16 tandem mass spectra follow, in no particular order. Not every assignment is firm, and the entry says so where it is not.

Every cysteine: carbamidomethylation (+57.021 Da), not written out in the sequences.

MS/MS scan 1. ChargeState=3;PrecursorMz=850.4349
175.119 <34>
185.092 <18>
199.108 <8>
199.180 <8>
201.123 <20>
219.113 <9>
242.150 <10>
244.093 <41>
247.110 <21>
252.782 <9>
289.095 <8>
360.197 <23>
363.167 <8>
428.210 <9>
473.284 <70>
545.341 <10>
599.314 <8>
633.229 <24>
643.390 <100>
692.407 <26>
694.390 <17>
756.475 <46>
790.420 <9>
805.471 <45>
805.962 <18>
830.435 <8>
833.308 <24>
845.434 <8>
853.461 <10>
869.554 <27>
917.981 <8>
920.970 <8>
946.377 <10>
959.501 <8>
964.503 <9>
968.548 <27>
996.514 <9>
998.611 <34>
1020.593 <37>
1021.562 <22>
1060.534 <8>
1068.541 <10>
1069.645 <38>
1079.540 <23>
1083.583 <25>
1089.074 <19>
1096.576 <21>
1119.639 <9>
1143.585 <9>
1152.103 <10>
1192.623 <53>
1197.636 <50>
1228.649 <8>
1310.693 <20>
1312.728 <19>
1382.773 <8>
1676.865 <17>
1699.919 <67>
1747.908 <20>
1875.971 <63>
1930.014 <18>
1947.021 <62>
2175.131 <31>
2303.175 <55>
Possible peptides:
1) ISVGLEHVEDLKQDIAQALDQMP - probable
Backbone bonds with an ion: 10 of 22 | Taxon: Nematostella vectensis | Neutral mass: 2548.283 Da
Ions assigned: 1875.971 (b17), 1947.021 (b18), 2303.175 (b21), 1192.623 (b11), 2175.131 (b20), 1079.540 (b10), 1021.562 (b19-H2O++), 247.110 (y2), 1747.908 (b16), 201.123 (b2), 1930.014 (b18-NH3), 1676.865 (b15), 1152.103 (b21++), 964.503 (b9), 1143.585 (b21-NH3++), 830.435 (b15-NH3++)

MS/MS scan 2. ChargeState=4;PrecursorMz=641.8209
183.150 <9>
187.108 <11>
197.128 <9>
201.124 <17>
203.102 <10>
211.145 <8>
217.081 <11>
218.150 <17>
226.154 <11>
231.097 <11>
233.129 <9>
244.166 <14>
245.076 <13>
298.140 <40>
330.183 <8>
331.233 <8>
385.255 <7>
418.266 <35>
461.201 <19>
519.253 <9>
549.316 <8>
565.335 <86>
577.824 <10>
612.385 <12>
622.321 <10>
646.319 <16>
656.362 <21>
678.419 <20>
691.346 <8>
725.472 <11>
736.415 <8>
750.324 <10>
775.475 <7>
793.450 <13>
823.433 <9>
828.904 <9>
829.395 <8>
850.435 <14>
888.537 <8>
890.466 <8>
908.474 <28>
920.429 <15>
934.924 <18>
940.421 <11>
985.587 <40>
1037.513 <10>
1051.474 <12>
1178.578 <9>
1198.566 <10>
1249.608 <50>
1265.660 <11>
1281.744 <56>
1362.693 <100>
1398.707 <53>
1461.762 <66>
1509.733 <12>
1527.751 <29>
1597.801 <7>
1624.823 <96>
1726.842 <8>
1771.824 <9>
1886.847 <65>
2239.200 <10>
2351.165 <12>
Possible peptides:
1) KPSETLKEQLEDEEDDLFSLAK - confident
Backbone bonds with an ion: 12 of 21 | Taxon: Nematostella vectensis | Neutral mass: 2563.254 Da
Ions assigned: 565.335 (y5), 1886.847 (b16), 1398.707 (b12), 418.266 (y4), 1527.751 (b13), 908.474 (y8), 656.362 (b6), 678.419 (y6), 934.924 (b16-H2O++), 218.150 (y2), 201.124 (y2-NH3), 793.450 (y7), 1509.733 (b13-H2O), 226.154 (b2), 577.824 (b10++), 1037.513 (y9), 1771.824 (b15), 828.904 (b14++), 331.233 (y3), 691.346 (b12-NH3++), 890.466 (y8-H2O)

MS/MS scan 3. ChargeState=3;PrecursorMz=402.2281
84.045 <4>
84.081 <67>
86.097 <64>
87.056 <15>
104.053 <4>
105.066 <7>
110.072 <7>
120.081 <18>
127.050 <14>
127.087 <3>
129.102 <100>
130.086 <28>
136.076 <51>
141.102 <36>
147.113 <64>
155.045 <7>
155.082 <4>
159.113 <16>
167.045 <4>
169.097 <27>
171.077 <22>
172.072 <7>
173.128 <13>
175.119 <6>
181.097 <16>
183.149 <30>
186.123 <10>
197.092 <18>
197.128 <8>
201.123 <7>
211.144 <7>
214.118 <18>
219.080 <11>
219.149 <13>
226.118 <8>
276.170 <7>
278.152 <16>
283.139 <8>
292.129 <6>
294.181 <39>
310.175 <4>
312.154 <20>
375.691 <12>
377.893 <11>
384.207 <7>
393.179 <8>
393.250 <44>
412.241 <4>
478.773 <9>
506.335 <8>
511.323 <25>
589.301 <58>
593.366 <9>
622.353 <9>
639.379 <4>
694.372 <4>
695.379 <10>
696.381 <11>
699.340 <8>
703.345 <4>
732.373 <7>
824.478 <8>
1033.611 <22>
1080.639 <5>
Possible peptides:
1) GNKPTNSIVFK - confident
Backbone bonds with an ion: 6 of 10 | Taxon: Nematostella vectensis | Neutral mass: 1203.662 Da
Ions assigned: 129.102 (y1-H2O), 84.081 (K-NH3 immonium), 147.113 (y1), 86.097 (L/I immonium), 393.250 (y3), 294.181 (y2), 130.086 (y1-NH3), 1033.611 (y9), 120.081 (F immonium), 87.056 (N immonium), 593.366 (y5), 699.340 (b7), 197.128 (y3++), 506.335 (y4), 283.139 (b3-NH3), 155.045 (b2-NH3), 172.072 (b2), 276.170 (y2-H2O)

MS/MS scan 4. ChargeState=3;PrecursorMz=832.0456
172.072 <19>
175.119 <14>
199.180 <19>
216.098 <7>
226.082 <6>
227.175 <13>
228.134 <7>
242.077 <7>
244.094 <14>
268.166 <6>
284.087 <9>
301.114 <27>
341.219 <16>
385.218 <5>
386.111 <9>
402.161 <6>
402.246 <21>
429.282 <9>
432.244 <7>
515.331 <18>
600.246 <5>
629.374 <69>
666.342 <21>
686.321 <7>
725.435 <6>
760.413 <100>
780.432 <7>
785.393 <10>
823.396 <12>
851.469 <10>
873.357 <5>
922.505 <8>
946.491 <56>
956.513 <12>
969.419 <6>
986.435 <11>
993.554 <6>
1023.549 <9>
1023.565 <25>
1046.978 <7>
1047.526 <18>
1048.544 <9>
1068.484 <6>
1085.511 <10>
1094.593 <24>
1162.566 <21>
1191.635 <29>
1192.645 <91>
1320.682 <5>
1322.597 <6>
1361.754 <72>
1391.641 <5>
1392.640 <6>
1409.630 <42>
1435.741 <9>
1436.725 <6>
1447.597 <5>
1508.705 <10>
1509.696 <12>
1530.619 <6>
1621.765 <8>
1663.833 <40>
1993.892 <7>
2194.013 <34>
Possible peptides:
1) NGETYNGHLVSCDTWMNINLR - confident
Backbone bonds with an ion: 15 of 20 | Taxon: Nematostella vectensis | Neutral mass: 2493.115 Da
Ions assigned: 760.413 (y6), 629.374 (y5), 946.491 (y7), 1409.630 (y11), 2194.013 (y18), 301.114 (b3), 402.246 (y3), 1162.566 (y9), 172.072 (b2), 515.331 (y4), 341.219 (INL internal), 175.119 (y1), 1509.696 (y12 isotope), 986.435 (b9), 1508.705 (y12), 1085.511 (b10), 284.087 (b3-NH3), 1621.765 (y13), 228.134 (NI internal), 1046.978 (y17++), 1322.597 (y10), 1068.484 (b10-NH3), 1530.619 (b14-H2O), 402.161 (b4), 385.218 (y3-NH3), 1447.597 (b13), 873.357 (b8)

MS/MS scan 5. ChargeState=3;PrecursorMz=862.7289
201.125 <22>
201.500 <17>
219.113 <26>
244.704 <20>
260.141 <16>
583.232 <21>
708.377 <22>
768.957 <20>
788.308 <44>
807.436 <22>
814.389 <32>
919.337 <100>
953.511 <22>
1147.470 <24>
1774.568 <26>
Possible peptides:
1) LWDPPVVEEEFVNLMTGCCYK - possible
Neutral mass: 2585.165 Da
Ions assigned: 919.337 (y7), 788.308 (y6), 807.436 (b7), 708.377 (b6)

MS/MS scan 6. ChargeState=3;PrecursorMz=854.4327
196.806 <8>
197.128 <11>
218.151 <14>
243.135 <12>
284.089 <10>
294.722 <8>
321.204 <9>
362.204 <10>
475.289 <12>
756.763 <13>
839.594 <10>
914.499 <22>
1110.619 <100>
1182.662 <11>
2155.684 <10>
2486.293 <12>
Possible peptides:
1) EAYDMLTNTEVLAPVYYILGGTK - possible
Neutral mass: 2560.276 Da
Ions assigned: 1110.619 (y10), 914.499 (y8), 475.289 (y5), 197.128 (PV internal), 362.204 (y4)

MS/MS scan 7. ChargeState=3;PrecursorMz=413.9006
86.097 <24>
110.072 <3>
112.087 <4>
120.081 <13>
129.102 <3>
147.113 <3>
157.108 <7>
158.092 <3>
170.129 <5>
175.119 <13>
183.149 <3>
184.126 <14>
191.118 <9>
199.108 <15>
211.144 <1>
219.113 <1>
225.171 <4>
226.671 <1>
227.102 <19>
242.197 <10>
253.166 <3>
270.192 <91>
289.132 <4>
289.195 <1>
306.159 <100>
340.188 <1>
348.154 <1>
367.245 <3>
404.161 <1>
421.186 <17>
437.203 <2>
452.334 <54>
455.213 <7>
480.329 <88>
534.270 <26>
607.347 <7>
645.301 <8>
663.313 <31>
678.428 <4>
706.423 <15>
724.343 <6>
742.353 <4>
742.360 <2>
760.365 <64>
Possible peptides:
1) RIPLPEIDMR - confident
Backbone bonds with an ion: 8 of 9 | Taxon: Nematostella vectensis | Neutral mass: 1238.680 Da
Ions assigned: 306.159 (y2), 270.192 (b2), 480.329 (b4), 760.365 (y6), 452.334 (a4), 663.313 (y5), 534.270 (y4), 86.097 (L/I immonium), 227.102 (PE internal), 421.186 (y3), 706.423 (b6), 199.108 (PE-CO internal), 184.126 (b3++), 175.119 (y1), 242.197 (a2), 645.301 (y5-H2O), 157.108 (y1-H2O), 455.213 (PEID internal), 742.353 (y6-H2O), 678.428 (a6), 289.132 (y2-NH3), 112.087 (R-NH3 immonium), 367.245 (b3), 158.092 (y1-NH3), 183.149 (IP-CO internal), 253.166 (b2-NH3), 340.188 (LPE internal), 404.161 (y3-NH3), 211.144 (IP internal), 289.195 (b5++)

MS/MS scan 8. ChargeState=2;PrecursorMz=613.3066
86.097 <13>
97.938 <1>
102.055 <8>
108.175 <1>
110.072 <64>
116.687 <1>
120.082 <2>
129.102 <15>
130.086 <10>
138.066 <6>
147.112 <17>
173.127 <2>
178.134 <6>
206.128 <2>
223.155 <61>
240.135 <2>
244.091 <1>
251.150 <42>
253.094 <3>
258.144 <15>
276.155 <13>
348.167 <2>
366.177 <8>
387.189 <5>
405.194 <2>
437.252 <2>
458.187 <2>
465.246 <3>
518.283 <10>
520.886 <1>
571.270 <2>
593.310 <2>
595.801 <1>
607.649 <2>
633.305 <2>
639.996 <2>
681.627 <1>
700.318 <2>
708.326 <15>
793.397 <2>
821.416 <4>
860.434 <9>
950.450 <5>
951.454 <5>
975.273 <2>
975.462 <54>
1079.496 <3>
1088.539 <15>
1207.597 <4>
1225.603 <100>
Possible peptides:
1) HIDVQDLEEK - confident
Backbone bonds with an ion: 9 of 9 | Taxon: Nematostella vectensis | Neutral mass: 1224.599 Da
Ions assigned: 1225.603 (precursor), 110.072 (H immonium), 223.155 (a2), 975.462 (y8), 251.150 (b2), 147.112 (y1), 258.144 (y2-H2O), 1088.539 (y9), 708.326 (b6), 129.102 (y1-H2O), 276.155 (y2), 86.097 (L/I immonium), 518.283 (y4), 130.086 (y1-NH3), 860.434 (y7), 102.055 (E immonium), 366.177 (b3), 951.454 (b8 isotope), 950.450 (b8), 387.189 (y3-H2O), 821.416 (b7), 465.246 (b4), 1079.496 (b9), 405.194 (y3), 458.187 (DVQD internal), 348.167 (b3-H2O), 633.305 (y5), 437.252 (a4), 593.310 (b5), 244.091 (QD internal)

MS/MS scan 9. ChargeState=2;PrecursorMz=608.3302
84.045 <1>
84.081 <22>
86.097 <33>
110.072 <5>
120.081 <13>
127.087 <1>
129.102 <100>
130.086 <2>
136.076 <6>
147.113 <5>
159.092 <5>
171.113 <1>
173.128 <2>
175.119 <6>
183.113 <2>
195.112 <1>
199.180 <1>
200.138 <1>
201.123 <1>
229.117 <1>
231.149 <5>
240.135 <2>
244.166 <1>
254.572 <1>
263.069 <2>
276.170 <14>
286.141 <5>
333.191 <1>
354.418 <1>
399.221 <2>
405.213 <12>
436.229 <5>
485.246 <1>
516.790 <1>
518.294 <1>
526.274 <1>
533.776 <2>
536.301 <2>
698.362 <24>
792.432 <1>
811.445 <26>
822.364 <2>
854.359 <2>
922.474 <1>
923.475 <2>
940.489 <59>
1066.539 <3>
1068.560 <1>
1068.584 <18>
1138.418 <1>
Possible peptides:
1) FKELYVNFR - confident
Backbone bonds with an ion: 6 of 8 | Taxon: Nematostella vectensis | Neutral mass: 1214.646 Da
Ions assigned: 940.489 (y7), 86.097 (L/I immonium), 811.445 (y6), 698.362 (y5), 84.081 (K-NH3 immonium), 1068.584 (y8), 276.170 (b2), 120.081 (F immonium), 405.213 (b3), 136.076 (Y immonium), 175.119 (y1), 436.229 (y3), 922.474 (y7-H2O), 84.045 (E-H2O immonium), 518.294 (b4)

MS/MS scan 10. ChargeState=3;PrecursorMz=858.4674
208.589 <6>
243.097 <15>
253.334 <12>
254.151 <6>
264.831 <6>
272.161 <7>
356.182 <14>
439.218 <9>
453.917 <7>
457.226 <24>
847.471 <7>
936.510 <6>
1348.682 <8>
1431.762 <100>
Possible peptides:
1) (ac)-AELTSTLGTIIPTALSDIFHGFVK - possible
Neutral mass: 2572.380 Da
Ions assigned: 1431.762 (y13), 457.226 (b4), 243.097 (b2), 356.182 (b3), 439.218 (b4-H2O), 272.161 (TLG internal), 847.471 (y7), 254.151 (TLG-H2O internal)

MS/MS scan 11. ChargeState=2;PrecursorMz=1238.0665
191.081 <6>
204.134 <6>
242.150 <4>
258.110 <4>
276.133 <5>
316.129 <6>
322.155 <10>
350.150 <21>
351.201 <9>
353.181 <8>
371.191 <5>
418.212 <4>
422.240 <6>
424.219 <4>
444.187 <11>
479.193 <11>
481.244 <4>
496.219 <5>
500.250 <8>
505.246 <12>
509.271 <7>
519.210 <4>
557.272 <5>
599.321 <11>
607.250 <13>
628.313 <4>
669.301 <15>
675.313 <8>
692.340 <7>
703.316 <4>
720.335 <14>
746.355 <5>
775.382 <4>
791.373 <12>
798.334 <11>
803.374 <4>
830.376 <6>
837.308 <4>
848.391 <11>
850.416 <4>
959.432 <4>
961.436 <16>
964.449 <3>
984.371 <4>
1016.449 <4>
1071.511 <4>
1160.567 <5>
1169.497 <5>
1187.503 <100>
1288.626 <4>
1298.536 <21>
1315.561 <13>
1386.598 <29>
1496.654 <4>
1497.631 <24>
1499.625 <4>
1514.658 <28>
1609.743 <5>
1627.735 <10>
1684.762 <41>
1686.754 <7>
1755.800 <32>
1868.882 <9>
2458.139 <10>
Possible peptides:
1) YWEQLAGIQAQPEYECSAFGK - confident
Backbone bonds with an ion: 15 of 20 | Taxon: Nematostella vectensis | Neutral mass: 2474.118 Da
Ions assigned: 1187.503 (y10), 1684.762 (y15), 1755.800 (y16), 1386.598 (y12), 1514.658 (y13), 1497.631 (y13-NH3), 350.150 (b2), 1298.536 (y11-NH3), 669.301 (y6), 720.335 (b5), 607.250 (b4), 1315.561 (y11), 791.373 (b6), 479.193 (b3), 444.187 (WEQ internal), 848.391 (b7), 322.155 (a2), 1627.735 (y14), 351.201 (y3), 1868.882 (y17), 353.181 (EQL-H2O internal), 509.271 (y5), 692.340 (a5), 316.129 (WE internal), 204.134 (y2), 422.240 (y4), 830.376 (b7-H2O), 276.133 (AFG internal), 1169.497 (y10-H2O), 1160.567 (b10), 371.191 (EQL internal), 1609.743 (y14-H2O), 557.272 (WEQL internal), 242.150 (QL internal), 1496.654 (y13-H2O), 1288.626 (b11), 258.110 (EQ internal), 519.210 (PEYE internal)

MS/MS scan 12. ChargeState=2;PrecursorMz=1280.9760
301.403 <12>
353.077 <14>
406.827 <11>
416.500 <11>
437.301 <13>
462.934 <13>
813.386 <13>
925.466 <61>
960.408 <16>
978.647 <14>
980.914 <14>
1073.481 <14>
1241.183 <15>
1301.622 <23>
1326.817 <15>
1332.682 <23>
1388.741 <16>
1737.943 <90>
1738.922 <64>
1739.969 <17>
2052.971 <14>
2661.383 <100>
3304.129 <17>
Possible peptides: no confident match
Neutral mass: 2559.937 Da

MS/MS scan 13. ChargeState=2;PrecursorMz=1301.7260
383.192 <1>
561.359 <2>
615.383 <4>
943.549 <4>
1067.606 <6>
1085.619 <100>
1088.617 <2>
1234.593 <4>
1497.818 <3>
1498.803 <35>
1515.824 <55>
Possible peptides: unassigned
Neutral mass: 2601.437 Da

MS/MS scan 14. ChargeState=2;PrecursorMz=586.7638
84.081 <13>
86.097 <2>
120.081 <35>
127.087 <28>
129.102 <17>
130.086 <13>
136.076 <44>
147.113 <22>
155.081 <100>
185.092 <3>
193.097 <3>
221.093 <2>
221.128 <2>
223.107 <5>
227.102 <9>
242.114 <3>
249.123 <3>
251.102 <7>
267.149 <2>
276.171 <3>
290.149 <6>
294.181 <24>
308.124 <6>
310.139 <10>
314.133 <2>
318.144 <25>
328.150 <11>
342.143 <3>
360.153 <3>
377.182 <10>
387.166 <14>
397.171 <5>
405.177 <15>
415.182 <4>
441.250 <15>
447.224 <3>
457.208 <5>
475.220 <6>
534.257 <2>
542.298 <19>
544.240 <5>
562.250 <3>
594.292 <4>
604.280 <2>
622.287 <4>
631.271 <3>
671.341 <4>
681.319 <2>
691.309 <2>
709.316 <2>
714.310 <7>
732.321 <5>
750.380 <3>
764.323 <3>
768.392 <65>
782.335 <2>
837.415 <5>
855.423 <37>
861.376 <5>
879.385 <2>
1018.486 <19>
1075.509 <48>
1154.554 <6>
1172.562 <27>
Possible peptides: unidentified
Neutral mass: 1171.513 Da

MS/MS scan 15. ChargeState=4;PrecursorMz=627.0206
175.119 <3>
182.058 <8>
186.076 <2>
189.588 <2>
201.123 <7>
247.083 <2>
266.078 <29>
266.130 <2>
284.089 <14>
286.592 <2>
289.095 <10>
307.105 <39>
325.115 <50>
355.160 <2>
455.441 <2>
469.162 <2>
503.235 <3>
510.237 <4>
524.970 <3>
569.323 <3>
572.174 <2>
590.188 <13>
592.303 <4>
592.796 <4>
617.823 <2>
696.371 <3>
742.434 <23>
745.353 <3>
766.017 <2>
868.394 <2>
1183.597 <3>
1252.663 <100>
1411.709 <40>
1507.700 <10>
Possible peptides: not identified
Neutral mass: 2504.053 Da

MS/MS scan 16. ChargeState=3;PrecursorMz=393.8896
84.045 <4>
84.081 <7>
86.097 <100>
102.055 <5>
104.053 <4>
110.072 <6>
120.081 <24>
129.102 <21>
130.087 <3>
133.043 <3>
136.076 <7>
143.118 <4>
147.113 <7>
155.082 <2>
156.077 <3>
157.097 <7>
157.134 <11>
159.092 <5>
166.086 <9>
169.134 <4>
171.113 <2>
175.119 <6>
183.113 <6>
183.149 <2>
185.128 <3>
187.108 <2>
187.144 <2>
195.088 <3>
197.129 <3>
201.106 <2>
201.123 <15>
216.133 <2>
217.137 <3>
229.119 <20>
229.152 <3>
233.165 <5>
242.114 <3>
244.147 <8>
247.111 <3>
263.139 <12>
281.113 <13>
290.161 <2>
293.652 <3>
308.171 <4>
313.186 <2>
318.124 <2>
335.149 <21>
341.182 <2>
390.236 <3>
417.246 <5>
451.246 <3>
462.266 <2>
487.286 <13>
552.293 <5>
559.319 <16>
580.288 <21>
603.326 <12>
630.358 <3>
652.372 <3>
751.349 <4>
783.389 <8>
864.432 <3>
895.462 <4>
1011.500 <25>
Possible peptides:
1) RFFEIPGSVK - likely
Neutral mass: 1178.647 Da
Ions assigned: 86.097 (L/I immonium), 120.081 (F immonium), 580.288 (b4), 129.102 (y1-H2O), 487.286 (y5), 244.147 (y5++), 147.113 (y1), 84.081 (K-NH3 immonium), 552.293 (a4), 102.055 (E immonium), 84.045 (E-H2O immonium), 130.087 (y1-NH3), 451.246 (b3), 390.236 (y4), 242.114 (PGS internal), 229.152 (y2-NH3), 187.108 (y4-NH3++), 341.182 (PGSV internal)

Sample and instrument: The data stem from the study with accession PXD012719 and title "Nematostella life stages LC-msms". Organism of origin: Nematostella vectensis. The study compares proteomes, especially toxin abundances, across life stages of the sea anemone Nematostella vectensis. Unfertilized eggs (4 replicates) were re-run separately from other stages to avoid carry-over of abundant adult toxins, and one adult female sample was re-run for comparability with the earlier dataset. The sample was digested using trypsin. Data acquired on Q Exactive. Peaks come from MaxQuant's processed lists, in which most multiply charged fragments are given as 1+.